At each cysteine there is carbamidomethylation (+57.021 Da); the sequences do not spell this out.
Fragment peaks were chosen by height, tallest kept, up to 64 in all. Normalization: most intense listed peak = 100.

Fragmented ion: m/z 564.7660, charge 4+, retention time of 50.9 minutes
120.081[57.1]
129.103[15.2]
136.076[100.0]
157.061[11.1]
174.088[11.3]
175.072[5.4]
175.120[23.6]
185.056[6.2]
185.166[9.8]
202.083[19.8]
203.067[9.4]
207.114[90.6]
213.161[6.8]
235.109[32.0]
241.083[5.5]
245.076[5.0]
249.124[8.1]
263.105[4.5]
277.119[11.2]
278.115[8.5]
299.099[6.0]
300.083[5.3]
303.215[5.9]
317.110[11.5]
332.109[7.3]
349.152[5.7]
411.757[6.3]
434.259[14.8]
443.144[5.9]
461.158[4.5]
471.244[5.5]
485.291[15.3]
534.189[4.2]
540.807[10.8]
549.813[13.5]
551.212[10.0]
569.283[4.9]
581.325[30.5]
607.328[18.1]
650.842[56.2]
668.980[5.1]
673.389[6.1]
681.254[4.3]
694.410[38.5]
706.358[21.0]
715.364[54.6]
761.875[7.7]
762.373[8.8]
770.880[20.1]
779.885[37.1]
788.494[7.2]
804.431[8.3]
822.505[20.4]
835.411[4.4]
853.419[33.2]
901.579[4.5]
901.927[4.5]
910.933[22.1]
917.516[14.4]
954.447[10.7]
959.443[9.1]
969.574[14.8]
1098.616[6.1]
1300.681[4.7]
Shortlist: {"AYNSDFEESDEFKLFMKR": "firm"}
Molecular formula: C101H146N24O33S | Calculated mass: 2255.0205 Da | Precursor error: +6.4 ppm | Share of listed intensity explained: 86% | Order not shown by the fragments: A1-Y2
Ions assigned:
120.081[57.1] [immonium F]
129.103[15.2] [?]
136.076[100.0] [immonium Y]
157.061[11.1] [?]
174.088[11.3] [NS-CO internal]
175.072[5.4] [SD-CO internal]
175.120[23.6] [y1+]
185.056[6.2] [SD-H2O internal]
185.166[9.8] [?]
202.083[19.8] [NS internal]
203.067[9.4] [SD internal]
207.114[90.6] [a2+]
213.161[6.8] [?]
235.109[32.0] [b2+]
241.083[5.5] [?]
245.076[5.0] [DE internal]
249.124[8.1] [FE-CO internal]
263.105[4.5] [DF internal]
277.119[11.2] [FE internal]
278.115[8.5] [YN internal]
299.099[6.0] [NSD-H2O internal]
300.083[5.3] [?]
303.215[5.9] [y2+]
317.110[11.5] [NSD internal]
332.109[7.3] [ESD internal]
349.152[5.7] [b3+]
411.757[6.3] [y6++]
434.259[14.8] [y3+]
443.144[5.9] [?]
461.158[4.5] [?]
471.244[5.5] [?]
485.291[15.3] [y7++]
534.189[4.2] [b5-NH3+]
540.807[10.8] [y8-H2O++]
549.813[13.5] [y8++]
551.212[10.0] [b5+]
569.283[4.9] [y13+++]
581.325[30.5] [y4+]
607.328[18.1] [y9++]
650.842[56.2] [y10++]
668.980[5.1] [?]
673.389[6.1] [?]
681.254[4.3] [b6-NH3+]
694.410[38.5] [y5+]
706.358[21.0] [y11-H2O++]
715.364[54.6] [y11++]
761.875[7.7] [?]
762.373[8.8] [?]
770.880[20.1] [y12-H2O++]
779.885[37.1] [y12++]
788.494[7.2] [?]
804.431[8.3] [?]
822.505[20.4] [y6+]
835.411[4.4] [?]
853.419[33.2] [y13++]
901.579[4.5] [?]
901.927[4.5] [y14-H2O++]
910.933[22.1] [y14++]
917.516[14.4] [?]
954.447[10.7] [y15++]
959.443[9.1] [?]
969.574[14.8] [y7+]
1098.616[6.1] [y8+]
1300.681[4.7] [y10+]

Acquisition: Taxon: Homo sapiens. Proteolytic enzyme: trypsin. Fragmentation method: HCD.